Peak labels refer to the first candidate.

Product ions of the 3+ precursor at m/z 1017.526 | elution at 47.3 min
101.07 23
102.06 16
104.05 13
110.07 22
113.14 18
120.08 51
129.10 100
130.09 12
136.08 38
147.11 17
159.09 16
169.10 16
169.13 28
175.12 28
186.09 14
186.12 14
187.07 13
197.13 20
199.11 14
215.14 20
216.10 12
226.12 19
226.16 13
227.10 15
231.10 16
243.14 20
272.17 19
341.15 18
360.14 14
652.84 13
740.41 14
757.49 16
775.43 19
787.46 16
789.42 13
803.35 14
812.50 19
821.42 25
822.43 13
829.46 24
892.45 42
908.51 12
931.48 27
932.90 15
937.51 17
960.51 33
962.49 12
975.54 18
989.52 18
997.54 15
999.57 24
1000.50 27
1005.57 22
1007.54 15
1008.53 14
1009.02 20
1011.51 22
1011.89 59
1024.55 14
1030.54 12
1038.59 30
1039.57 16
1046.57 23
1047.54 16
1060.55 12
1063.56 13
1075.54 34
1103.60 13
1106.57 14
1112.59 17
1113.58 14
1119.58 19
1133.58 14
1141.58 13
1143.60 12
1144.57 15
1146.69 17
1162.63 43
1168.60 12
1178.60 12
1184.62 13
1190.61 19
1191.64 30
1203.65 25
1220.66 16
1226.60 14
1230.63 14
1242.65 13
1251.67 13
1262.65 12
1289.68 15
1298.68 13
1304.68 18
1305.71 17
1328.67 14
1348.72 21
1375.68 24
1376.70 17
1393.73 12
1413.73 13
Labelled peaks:
102.06 → immonium E
120.08 → immonium F
136.08 → immonium Y
175.12 → y1+
812.50 → b8+
821.42 → y7+
892.45 → y8+
1011.51 → precursor-H2O+++
1038.59 → b10+
1106.57 → b21-H2O++
1119.58 → y10+
1190.61 → y11+
1375.68 → y13+
1413.73 → b13+
Matches:
  IASAVRITPEPDYYVNAANLAADEFLAR (90%)
Molecular formula: C137H212N36O43
Theoretical neutral mass: 3049.5509 Da
Bonds covered: 9 of 27
Protein's organism: Akkermansia muciniphila
Observed mass: 3049.556 Da
Order taken from the database: I1-T8, P9-E10, P11-Y13, Y14-V15, N16-A17, N19-L20, A22-A27

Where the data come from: The biological source of the sample is Akkermansia muciniphila ATCC BAA-835. The sample: strain: MucT (ATCC BAA-835); material: cells; medium: basal medium; treatment: vehicle control; time: 12 h. Digested with trypsin. Instrument used: Orbitrap Exploris 480. Fragmentation used: HCD.